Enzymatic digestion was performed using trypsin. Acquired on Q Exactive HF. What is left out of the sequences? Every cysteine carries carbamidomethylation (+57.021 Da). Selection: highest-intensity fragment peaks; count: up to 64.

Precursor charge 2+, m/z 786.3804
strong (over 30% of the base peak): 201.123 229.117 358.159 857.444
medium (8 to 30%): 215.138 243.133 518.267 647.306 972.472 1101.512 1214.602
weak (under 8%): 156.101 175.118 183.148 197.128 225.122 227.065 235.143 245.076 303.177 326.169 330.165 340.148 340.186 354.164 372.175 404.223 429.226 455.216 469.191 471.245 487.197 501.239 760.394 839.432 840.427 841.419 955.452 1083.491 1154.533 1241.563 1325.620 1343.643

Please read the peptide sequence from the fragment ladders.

The 2+ precursor ion, m/z 786.3804, has neutral mass 1570.746 Da.

y series | from C-terminus | start H2O + H+ (19.018):
y1 175.118: +156.100 = R
y(n) 303.177: +128.059 = possibly Q, or A + G
y(n) 404.223: +101.046 = T
y(n) 518.267: +114.044 = N
y(n) 647.306: +129.039 = E
y(n) 760.394: +113.088 = L/I
y(n) 857.444: +97.050 = P
y(n) 972.472: +115.028 = D
y(n) 1101.512: +129.040 = E
y(n) 1214.602: +113.090 = L/I
y(n) 1343.643: +129.041 = E
Difference between MH+ and the last y ion: 228.11 = possibly D + L/I, or E + V, or M + P

The b series goes from the N-terminus, and its starting value is a proton (1.007):
b2 229.117: +228.110 = possibly D + L/I, or E + V, or M + P
b3 358.159: +129.042 = E
b4 471.245: +113.086 = L/I

Reading, N- to C-terminus: <228.110>ELEDPLENT<128.059>R (unresolved stretches are given as masses). Mass does not tell L from I, so L stands for either.

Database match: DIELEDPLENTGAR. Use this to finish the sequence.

Gap 228.110 -> DI (228.111)
Gap 128.059 -> GA (128.059)
Calculated mass 1570.747 Da; observed 1570.746 Da.

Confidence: 0.99
Fragment ions:
ion	m/z
y1	175.12
y3	303.18
y4	404.22
y5	518.27
y6	647.31
y7	760.39
y8	857.44
y8 2+	429.23
y9	972.47
y10	1101.51
y11	1214.60
y12	1343.64
b2	229.12
b3	358.16
b4	471.25
y5-NH3	501.24
y8-H2O	839.43
y8-NH3	840.43
y9-NH3	955.45
y12-H2O	1325.62
b3-H2O	340.15
a2	201.12
a3	330.17
int IE-CO	215.14
int IE-H2O	225.12
int ED-H2O	227.07
int IE	243.13
int ED	245.08
int DPL	326.17
int PLE	340.19
int ELE-H2O	354.16
int ELE	372.18
int LEDP	455.22